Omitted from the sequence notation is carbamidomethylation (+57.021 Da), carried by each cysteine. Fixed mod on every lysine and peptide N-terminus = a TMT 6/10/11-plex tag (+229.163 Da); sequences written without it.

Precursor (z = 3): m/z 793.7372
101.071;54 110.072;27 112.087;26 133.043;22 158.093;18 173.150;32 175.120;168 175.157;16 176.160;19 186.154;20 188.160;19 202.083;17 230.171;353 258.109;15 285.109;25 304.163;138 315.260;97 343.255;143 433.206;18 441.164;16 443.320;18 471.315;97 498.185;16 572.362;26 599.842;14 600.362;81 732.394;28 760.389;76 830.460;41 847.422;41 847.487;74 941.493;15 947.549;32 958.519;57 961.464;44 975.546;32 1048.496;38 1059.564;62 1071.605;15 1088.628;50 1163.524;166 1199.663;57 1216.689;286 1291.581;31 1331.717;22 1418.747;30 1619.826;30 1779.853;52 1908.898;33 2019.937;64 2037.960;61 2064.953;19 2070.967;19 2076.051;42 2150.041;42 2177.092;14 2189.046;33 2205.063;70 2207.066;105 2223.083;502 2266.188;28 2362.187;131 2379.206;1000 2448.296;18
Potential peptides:
1. LQECSNSDQLQGKEER	99%
Mods: only the fixed ones
Theoretical neutral mass: 2378.1902 Da
Error: -0.2 ppm
Backbone bonds with an ion: 14 of 15
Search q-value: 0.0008
Residues the ladder does not order: G12-K13
Marked peaks:
101.071;54[imm Q] 110.072;27[unassigned] 112.087;26[imm R-NH3] 133.043;22[imm C(cam)] 158.093;18[y1-NH3+] 173.150;32[unassigned] 175.120;168[y1+] 175.157;16[unassigned] 176.160;19[unassigned] 186.154;20[unassigned] 188.160;19[unassigned] 202.083;17[int(SN)] 230.171;353[intact tag] 258.109;15[int(QE)] 285.109;25[unassigned] 304.163;138[y2+] 315.260;97[a1+] 343.255;143[b1+] 433.206;18[y3+] 441.164;16[unassigned] 443.320;18[a2+] 471.315;97[b2+] 498.185;16[unassigned] 572.362;26[a3+] 599.842;14[y8-H2O++] 600.362;81[b3+] 732.394;28[a4+] 760.389;76[b4+] 830.460;41[y5-NH3+] 847.422;41[b5+] 847.487;74[y5+] 941.493;15[unassigned] 947.549;32[unassigned] 958.519;57[y6-NH3+] 961.464;44[b6+] 975.546;32[y6+] 1048.496;38[b7+] 1059.564;62[unassigned] 1071.605;15[y7-NH3+] 1088.628;50[y7+] 1163.524;166[b8+] 1199.663;57[y8-NH3+] 1216.689;286[y8+] 1291.581;31[b9+] 1331.717;22[y9+] 1418.747;30[y10+] 1619.826;30[y12+] 1779.853;52[y13+] 1908.898;33[y14+] 2019.937;64[y15-NH3+] 2037.960;61[unassigned] 2064.953;19[unassigned] 2070.967;19[unassigned] 2076.051;42[b14+] 2150.041;42[unassigned] 2177.092;14[unassigned] 2189.046;33[unassigned] 2205.063;70[unassigned] 2207.066;105[unassigned] 2223.083;502[unassigned] 2266.188;28[unassigned] 2362.187;131[unassigned] 2379.206;1000[parent+] 2448.296;18[unassigned]

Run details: Sample species: Homo sapiens. Experimental condition: strain: iPSC line with NKX2-1 GFP and SFTPC tdTomato reporters; material: iPSC-derived alveolar epithelial type 2 cells; genotype: doxycycline-inducible KRAS G12D in AAVS1; extract: whole proteome; tmt mix: doxycycline vs vehicle. Peptides were generated by digestion with trypsin. The measurements were made on Q Exactive HF-X. Peaks come from MaxQuant's processed lists, in which most multiply charged fragments are given as 1+.